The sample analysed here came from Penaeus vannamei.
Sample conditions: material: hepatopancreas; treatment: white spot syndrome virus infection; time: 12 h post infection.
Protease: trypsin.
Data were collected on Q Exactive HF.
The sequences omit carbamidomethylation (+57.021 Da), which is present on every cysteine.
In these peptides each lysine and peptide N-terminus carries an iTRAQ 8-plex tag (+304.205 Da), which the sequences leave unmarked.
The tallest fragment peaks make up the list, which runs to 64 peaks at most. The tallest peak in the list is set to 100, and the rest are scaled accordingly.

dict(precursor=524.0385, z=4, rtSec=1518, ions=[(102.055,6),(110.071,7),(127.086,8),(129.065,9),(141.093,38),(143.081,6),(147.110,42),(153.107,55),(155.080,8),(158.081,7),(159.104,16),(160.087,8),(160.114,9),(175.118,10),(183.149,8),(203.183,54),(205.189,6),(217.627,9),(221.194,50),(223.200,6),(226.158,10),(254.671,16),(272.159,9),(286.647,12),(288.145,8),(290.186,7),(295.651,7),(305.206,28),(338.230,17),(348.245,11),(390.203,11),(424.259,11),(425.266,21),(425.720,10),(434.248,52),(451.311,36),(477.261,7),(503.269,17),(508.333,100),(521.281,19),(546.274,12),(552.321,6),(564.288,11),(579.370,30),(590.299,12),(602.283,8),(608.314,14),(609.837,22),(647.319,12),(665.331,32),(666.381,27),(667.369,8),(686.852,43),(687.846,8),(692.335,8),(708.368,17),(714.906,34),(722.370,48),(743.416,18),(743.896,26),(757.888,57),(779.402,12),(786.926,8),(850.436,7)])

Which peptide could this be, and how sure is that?
  ESSGPLDRPEAAAGK | 99%

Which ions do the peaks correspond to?
Imm-E: 102.055
internal GP-CO: 127.086
internal AG: 129.065
internal AA: 143.081
internal GP: 155.080
y1²⁺: 226.158
y2²⁺: 254.671
y3²⁺: 290.186
b1: 434.248
y1: 451.311
b2-H2O: 503.269
y2: 508.333
b2: 521.281
y8²⁺: 552.321
y3: 579.370
b3-H2O: 590.299
b3: 608.314
y9²⁺: 609.837
b4-H2O: 647.319
b4: 665.331
y10²⁺: 666.381
b10²⁺: 686.852
y11²⁺: 714.906
b11²⁺: 722.370
y12²⁺: 743.416
b12²⁺: 757.888
y13²⁺: 786.926

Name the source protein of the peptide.
Sphingomyelin phosphodiesterase (C7M84_008953, A0A3R7PI37), residues 160 to 174.

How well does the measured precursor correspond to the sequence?
A theoretical m/z of 524.0416 puts the error at -6.0 ppm.

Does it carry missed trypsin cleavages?
No, none.

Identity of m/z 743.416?
For m/z 743.416, the assignment is y12²⁺: the last 12 residues (GPLDRPEAAAGK), charge 2+.